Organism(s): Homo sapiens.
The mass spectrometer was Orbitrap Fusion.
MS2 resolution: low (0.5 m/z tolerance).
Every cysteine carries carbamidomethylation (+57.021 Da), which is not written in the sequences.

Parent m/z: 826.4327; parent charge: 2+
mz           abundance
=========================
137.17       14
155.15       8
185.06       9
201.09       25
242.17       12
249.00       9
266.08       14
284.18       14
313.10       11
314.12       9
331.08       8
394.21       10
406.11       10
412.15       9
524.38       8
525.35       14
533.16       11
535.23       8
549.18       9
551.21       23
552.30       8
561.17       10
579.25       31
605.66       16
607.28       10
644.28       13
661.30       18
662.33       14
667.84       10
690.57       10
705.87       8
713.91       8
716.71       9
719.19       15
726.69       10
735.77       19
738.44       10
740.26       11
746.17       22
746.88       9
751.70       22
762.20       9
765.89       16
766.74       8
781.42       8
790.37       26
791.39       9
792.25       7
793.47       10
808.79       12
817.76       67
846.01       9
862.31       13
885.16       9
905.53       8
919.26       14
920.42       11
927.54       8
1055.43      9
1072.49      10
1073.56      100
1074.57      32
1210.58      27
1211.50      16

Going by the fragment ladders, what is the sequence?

The precursor at m/z 826.4327 with charge 2+ has a neutral mass of 1650.851 Da.

y ions read from the C-terminal end; the starting point is water plus a proton (19.018):
y(n) 155.15: +136.13 = residues not identified by this step
y(n) 284.18: +129.03 = E
y(n) 412.15: +127.97 = K/Q
y(n) 525.35: +113.20 = L/I
y(n) 661.30: +135.95 = residues not identified by this step
y(n) 790.37: +129.07 = E
y(n) 905.53: +115.16 = D
y(n) 1073.56: +168.03 = a gap, perhaps A + P
y(n) 1210.58: +137.02 = H
From the last y ion to the whole peptide (MH+): 441.28 = residues not identified by this step

Here is the b series, read from the N-terminus and starting from a proton (1.007):
b2 201.09: +200.08 = a gap, perhaps A + E, or L/I + S, or T + V
b3 314.12: +113.03 = L/I
b5 579.25: +265.13 = a gap, perhaps H + K/Q
b(n) 862.31: +283.06 = a gap, perhaps P + W

The complement of y 1210.58 lies 128.17 from b 314.12: K/Q

So far the sequence reads {200.08}L(K/Q)H{168.03}DE{135.95}L(K/Q)E{136.13}, with masses in place of the unread parts. Read L as L or I.

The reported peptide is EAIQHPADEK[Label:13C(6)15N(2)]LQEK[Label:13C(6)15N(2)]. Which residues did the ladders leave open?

200.08 Da is EA, whose residues add up to 200.080.
168.03 Da is PA, whose residues add up to 168.090.
135.95 Da is K[Label:13C(6)15N(2)], whose residues add up to 136.109.
136.13 Da is K[Label:13C(6)15N(2)], whose residues add up to 136.109.
Total: 1650.855 Da calculated, 1650.851 Da from the precursor.

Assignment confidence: 99%
Peak labels:
- y1, 155.15
- y2, 284.18
- y3, 412.15
- y4, 525.35
- y5, 661.30
- y6, 790.37
- y7, 905.53
- y9, 1073.56
- y10, 1210.58
- b2, 201.09
- b3, 314.12
- b5, 579.25
- b8, 862.31
- y1-H2O, 137.17
- y2-H2O, 266.08
- y3-H2O, 394.21
- b5-H2O, 561.17
- a5, 551.21
- p-H2O++, 817.76
- y6 13C, 791.39
- y9 13C, 1074.57
- y10 13C, 1211.50